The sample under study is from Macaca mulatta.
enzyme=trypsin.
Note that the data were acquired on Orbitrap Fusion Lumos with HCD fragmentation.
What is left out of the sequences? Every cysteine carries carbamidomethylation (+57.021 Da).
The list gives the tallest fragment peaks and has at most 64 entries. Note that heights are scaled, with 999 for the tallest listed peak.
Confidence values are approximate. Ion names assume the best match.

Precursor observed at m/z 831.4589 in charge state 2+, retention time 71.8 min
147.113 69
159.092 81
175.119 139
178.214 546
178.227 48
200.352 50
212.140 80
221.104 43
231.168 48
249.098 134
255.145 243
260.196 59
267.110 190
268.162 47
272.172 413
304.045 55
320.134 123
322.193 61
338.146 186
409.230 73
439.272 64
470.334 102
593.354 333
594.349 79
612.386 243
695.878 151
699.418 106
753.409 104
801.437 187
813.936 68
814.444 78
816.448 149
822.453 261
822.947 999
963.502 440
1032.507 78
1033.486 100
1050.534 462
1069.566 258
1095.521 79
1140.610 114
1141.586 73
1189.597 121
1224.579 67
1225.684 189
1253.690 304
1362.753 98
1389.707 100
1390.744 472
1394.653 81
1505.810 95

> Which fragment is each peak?
175.119 y1
272.172 y2
409.230 y3
593.354 y5
963.502 y9
1050.534 y10
1505.810 y14
753.409 y14++
612.386 b6
699.418 b7
1069.566 b11
1140.610 b12
1253.690 b13
1390.744 b14
695.878 b14++
255.145 y2-NH3
1032.507 y10-H2O
1189.597 y11-NH3
1389.707 y13-NH3
1225.684 a13
1362.753 a14
822.453 prec-H2O++
822.947 prec-NH3++

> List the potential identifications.
GVVSLRSPSGEALHPR
Reliability: 99%

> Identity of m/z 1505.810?
The ion y14 gives the peak at m/z 1505.810; it corresponds to the last 14 residues (VSLRSPSGEALHPR), charge 1+.

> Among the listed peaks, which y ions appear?
y1, y2, y3, y5, y9, y10 and y14.

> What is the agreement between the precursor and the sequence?
The error is +1.4 ppm, given a calculated m/z of 831.4577.